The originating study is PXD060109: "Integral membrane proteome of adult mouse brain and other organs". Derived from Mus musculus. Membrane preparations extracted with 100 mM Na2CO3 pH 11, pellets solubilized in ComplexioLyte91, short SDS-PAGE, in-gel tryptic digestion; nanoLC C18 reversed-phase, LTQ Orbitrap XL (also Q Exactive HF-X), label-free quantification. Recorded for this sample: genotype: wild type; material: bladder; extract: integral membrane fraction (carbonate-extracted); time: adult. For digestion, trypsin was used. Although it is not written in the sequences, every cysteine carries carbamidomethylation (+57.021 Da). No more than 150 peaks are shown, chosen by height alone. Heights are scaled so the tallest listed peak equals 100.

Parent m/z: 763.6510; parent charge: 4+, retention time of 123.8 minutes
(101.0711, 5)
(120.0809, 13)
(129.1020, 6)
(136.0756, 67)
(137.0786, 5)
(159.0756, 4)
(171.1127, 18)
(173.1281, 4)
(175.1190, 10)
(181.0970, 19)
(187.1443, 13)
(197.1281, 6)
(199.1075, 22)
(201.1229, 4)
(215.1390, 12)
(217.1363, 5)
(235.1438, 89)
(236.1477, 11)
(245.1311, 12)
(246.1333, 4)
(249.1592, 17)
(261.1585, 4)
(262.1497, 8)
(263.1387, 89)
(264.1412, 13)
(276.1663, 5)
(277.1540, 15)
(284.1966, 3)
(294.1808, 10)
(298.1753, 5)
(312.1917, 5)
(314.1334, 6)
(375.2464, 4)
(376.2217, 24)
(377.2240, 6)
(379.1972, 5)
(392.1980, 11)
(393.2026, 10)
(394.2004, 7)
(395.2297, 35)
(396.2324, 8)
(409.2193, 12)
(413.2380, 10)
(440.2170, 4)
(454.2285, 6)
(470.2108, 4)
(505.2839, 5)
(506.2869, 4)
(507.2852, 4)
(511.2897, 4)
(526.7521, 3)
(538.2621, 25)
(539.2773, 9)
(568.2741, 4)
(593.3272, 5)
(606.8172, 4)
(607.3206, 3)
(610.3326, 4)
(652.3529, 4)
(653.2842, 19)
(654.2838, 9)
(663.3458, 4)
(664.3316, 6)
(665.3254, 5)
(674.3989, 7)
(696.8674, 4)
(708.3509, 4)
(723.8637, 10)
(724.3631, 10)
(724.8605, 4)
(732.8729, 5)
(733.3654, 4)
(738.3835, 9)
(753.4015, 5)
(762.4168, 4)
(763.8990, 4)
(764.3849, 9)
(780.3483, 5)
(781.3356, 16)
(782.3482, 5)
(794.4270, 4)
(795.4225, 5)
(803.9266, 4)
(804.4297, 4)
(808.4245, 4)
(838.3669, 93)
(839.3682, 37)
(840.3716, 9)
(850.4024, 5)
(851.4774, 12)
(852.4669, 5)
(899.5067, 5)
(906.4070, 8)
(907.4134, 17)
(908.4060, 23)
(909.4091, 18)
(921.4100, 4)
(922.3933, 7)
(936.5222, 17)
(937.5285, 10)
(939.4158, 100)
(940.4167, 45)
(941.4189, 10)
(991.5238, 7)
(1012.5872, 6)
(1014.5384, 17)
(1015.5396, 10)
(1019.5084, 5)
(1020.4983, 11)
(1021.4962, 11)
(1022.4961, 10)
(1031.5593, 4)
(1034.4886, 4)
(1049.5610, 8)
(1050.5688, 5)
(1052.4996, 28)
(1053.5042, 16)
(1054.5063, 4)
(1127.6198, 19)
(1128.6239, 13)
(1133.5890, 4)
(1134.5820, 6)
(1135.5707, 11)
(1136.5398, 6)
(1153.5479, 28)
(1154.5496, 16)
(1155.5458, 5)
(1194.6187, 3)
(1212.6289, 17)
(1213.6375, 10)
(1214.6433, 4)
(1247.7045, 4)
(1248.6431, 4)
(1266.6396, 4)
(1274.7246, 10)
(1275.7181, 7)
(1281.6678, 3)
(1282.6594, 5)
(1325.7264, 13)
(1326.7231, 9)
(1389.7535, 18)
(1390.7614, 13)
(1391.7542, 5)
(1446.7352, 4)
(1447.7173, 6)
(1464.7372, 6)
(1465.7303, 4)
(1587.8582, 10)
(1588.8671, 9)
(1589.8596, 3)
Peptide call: VYIYLQRPAGIDPTPTLTLTGQDEFSR, 0.99
PTMs: none
Elemental formula: C138H215N35O43
Theoretical neutral mass: 3050.5713 Da
Error: +1.2 ppm
Intensity explained: 68%
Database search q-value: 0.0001
From protein: Integrin alpha-5 (Itga5, P11688)
Organism: Mus musculus
Residues the ladder does not order: V1-Y2, Y4-R7, P8-I11, P13-T14, P15-T16, G21-Q22
Identified fragments: 939.42 y8 | 838.37 y7 | 235.14 a2 | 263.14 b2 | 136.08 immonium Y | 940.42 y8 13C | 839.37 y7 13C | 1052.50 y9 | 1153.55 y10 | 538.26 y4 | 376.22 b3 | 199.11 internal-PT | 653.28 y5 | 181.10 internal-PT-H2O | 1127.62 b21-NH3++ | 1389.75 b12 | 171.11 internal-GI | 249.16 internal-YI-CO | 936.52 b7 | 1154.55 y10 13C | 1053.50 y9 13C | 277.15 internal-YI | 187.14 internal-TL-CO | 1390.76 b12 13C | 264.14 b2 13C | 120.08 immonium F | 409.22 y3 | 245.13 b2-H2O | 215.14 internal-TL | 236.15 a2 13C | 392.20 y3-NH3 | 175.12 y1 | 294.18 internal-PTL-H2O | 724.36 y13-NH3++ | 1274.72 b11 | 937.53 b7 13C | 1587.86 b14 | 941.42 y8 13C2 | 723.86 y13-H2O++ | 413.24 internal-TPTL | 1588.87 b14 13C | 840.37 y7 13C2 | 654.28 y5 13C | 262.15 y2 | 922.39 y8-NH3 | 1275.72 b11 13C | 377.22 b3 13C | 1464.74 y13 | 314.13 internal-DPT | 197.13 internal-TL-H2O | 454.23 internal-PAGID | 1447.72 y13-NH3 | 732.87 y13++ | 1391.75 b12 13C2 | 101.07 immonium Q | 137.08 immonium Y 13C | 1155.55 y10 13C2 | 312.19 internal-PTL | 246.13 b2-H2O 13C | 1446.74 y13-H2O | 440.22 internal-YIY | 1465.73 y13 13C | 1054.51 y9 13C2 | 470.21 y8++ | 724.86 y13-NH3++ 13C | 568.27 y10-H2O++ | 921.41 y8-H2O | 794.43 b14++ | 159.08 internal-TG | 1034.49 y9-H2O | 1266.64 y11 | 526.75 y9++ | 1589.86 b14 13C2